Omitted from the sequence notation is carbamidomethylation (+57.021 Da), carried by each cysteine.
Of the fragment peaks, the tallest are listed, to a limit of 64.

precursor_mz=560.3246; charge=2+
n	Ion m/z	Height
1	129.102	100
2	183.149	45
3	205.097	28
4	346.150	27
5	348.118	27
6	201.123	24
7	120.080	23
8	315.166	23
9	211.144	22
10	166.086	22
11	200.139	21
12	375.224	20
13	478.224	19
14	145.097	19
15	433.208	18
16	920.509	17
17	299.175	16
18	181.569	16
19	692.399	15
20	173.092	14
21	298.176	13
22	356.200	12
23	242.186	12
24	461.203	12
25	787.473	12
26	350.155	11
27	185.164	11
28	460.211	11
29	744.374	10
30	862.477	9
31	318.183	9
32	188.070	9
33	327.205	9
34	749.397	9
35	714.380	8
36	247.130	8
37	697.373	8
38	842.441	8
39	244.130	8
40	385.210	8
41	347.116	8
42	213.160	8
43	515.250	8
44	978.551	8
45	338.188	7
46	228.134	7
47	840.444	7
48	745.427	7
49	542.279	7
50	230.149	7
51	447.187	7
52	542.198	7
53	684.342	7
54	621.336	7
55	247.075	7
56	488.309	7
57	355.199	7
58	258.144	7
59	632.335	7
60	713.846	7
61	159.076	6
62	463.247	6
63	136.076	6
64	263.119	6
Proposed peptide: AKDIGFIKLD 99%
PTMs: none; Chemical formula: C52H86N12O15; Error: +1.0 ppm; Matched intensity: 19%; Backbone bonds with an ion: 6 of 9; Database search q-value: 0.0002; Source protein: Small ribosomal subunit protein uS14 (RPS29, P62273); Protein's organism: Homo sapiens; Precursor neutral mass: 1118.635 Da
Fragment annotation:
ion	m/z
imm F	120.080
b2	200.139
y2	247.130
b3	315.166
y6-NH3++	338.188
y3	375.224
y4	488.309
b6	632.335
y6	692.399
b7	745.427
y7-H2O	787.473
y8	920.509

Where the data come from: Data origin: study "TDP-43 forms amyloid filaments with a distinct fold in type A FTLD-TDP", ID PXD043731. Origin (species): Homo sapiens. The digesting enzyme was chymotrypsin. Spectra were recorded on Orbitrap Eclipse using HCD fragmentation.